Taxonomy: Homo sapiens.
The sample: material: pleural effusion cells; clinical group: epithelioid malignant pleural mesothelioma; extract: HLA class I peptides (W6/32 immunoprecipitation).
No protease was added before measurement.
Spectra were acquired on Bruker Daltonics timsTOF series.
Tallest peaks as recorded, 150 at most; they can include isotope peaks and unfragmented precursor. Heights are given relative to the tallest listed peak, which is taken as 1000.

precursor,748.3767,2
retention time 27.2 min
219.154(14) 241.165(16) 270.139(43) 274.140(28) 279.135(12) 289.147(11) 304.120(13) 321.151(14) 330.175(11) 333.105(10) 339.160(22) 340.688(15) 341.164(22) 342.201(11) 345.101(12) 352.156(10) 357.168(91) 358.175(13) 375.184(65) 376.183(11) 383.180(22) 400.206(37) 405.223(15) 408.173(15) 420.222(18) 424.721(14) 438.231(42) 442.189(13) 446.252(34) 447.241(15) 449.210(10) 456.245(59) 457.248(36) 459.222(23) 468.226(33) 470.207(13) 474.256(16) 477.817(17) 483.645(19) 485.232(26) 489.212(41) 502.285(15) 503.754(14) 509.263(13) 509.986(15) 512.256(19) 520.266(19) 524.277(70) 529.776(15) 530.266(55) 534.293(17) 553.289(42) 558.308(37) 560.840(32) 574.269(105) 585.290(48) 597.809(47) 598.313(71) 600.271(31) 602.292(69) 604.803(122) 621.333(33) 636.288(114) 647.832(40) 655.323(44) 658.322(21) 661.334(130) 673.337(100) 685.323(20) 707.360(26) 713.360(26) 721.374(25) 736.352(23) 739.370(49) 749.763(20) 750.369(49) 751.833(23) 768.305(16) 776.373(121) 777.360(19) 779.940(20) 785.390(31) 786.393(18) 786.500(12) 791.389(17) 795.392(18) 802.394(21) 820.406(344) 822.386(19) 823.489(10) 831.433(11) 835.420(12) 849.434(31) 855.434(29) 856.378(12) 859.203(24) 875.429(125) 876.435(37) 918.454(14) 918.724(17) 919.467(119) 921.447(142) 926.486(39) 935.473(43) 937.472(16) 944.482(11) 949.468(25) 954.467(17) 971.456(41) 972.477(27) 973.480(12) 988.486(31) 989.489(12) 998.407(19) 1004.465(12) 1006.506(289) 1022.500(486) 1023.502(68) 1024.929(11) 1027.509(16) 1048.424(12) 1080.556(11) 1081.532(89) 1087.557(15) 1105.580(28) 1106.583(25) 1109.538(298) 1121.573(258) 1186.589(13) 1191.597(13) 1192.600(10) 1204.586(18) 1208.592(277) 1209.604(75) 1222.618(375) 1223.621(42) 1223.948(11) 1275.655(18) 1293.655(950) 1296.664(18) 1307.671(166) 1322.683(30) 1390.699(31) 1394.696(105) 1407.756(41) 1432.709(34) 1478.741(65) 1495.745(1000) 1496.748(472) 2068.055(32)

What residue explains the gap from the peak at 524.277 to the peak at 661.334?
Delta = 137.057; match: histidine (H) (residue mass 137.059).

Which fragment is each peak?
- 270.139: b3-H2O
- 274.140: y3
- 352.156: internal VDH
- 357.168: b4-H2O
- 358.175: b4-H2O M+1
- 375.184: b4
- 376.183: b4 M+1
- 438.231: y8 2+
- 456.245: b5-H2O
- 457.248: b5-H2O M+1
- 474.256: b5
- 489.212: internal VDHH
- 524.277: y5
- 604.803: y11 2+
- 621.333: b6
- 661.334: y6
- 739.370: prec-H2O 2+
- 776.373: y7
- 835.420: b8
- 875.429: y8
- 876.435: y8 M+1
- 944.482: a9
- 954.467: b9-H2O
- 972.477: b9
- 973.480: b9 M+1
- 1022.500: y9
- 1023.502: y9 M+1
- 1081.532: a10
- 1109.538: b10
- 1121.573: y10
- 1204.586: b11-H2O
- 1208.592: y11
- 1209.604: y11 M+1
- 1222.618: b11
- 1223.621: b11 M+1
- 1275.655: b12-H2O
- 1293.655: b12
- 1307.671: y12
- 1390.699: b13
- 1394.696: y13
- 1495.745: prec
- 1496.748: prec M+1

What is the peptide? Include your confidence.
TSVSVFVDHHLAPS
Reliability: 99%
Close rivals: none

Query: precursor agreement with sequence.
Expected m/z 748.3806; deviation -5.2 ppm.

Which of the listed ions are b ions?
b4, b5, b6, b8, b9, b10, b11, b12 and b13.

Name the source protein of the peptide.
Complement C4-A (C4A, P0C0L4), residues 527 to 540 (shared; other genes: 1).

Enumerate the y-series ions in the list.
y3, y5, y6, y7, y8, y9, y10, y11, y12 and y13.